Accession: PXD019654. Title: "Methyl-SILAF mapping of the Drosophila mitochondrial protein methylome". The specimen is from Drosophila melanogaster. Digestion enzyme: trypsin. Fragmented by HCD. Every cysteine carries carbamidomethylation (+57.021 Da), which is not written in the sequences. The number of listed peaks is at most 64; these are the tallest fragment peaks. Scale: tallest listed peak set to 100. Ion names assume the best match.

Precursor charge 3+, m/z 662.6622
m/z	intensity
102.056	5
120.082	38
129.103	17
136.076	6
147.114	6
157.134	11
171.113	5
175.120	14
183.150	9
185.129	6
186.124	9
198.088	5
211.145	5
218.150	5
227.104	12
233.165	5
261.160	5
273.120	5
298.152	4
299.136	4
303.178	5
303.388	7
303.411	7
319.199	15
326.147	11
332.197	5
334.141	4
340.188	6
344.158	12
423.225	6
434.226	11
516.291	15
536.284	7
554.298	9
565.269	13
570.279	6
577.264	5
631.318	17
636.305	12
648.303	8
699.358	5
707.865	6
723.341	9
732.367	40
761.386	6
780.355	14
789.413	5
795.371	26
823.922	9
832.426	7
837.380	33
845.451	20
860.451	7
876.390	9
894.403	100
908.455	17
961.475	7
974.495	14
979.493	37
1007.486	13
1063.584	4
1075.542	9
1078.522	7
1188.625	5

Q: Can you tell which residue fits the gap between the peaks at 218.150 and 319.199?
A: The two peaks differ by 101.049; this matches threonine (T), residue mass 101.048.

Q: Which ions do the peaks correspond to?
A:
mz,ion
147.11,y1
218.15,y2
319.20,y3
434.23,y4
565.27,y5
636.31,y6
723.34,y7
780.36,y8
837.38,y9
894.40,y10
1007.49,y11
1078.52,y12
186.12,b2
577.26,b5
648.30,b6
795.37,b7
908.46,b8
979.49,b9
129.10,y1-H2O
876.39,y10-H2O
961.48,b9-H2O
1075.54,b10-NH3
157.13,LA-CO internal
171.11,IG internal
185.13,LA internal
233.17,FL-CO internal
261.16,FL internal
273.12,GGSA internal
332.20,AFL internal
334.14,FDA internal
102.06,imm(E)
120.08,imm(F)

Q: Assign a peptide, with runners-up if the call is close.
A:
1. GKEFDAFLAIGGGSAMDTAK | very high

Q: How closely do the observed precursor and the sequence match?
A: We calculate m/z 662.6594, so the error is +4.2 ppm.